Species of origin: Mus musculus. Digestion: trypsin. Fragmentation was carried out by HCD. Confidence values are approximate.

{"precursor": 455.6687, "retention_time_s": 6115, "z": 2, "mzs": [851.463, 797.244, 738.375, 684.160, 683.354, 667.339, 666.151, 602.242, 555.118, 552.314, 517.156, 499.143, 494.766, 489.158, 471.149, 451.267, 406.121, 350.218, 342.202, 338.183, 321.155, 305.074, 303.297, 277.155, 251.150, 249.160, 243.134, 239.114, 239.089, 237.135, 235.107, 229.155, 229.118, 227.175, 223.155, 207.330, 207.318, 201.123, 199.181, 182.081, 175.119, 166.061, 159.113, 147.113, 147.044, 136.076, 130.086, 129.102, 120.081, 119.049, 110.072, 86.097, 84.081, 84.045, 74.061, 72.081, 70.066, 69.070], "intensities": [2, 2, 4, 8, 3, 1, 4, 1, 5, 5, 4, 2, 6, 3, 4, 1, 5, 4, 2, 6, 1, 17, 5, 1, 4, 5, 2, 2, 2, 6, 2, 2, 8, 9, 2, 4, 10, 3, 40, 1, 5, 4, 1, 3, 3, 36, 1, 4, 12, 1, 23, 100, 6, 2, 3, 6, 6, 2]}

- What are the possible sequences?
  IIEC(mmts)THC(mmts)
Probability: 98%

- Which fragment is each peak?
  74.061  imm. T
84.045  imm. E-H2O
86.097  imm. L/I
110.072  imm. H
199.181  a2
227.175  b2
239.114  internal TH
243.134  internal IE
305.074  y2
406.121  y3
517.156  internal EC(mmts)TH
555.118  y4
666.151  y5-H2O
684.160  y5
797.244  y6

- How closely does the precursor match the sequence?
  Theoretical m/z 455.6681; mass error +1.3 ppm.

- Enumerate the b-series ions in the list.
  b2.

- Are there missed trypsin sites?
  None.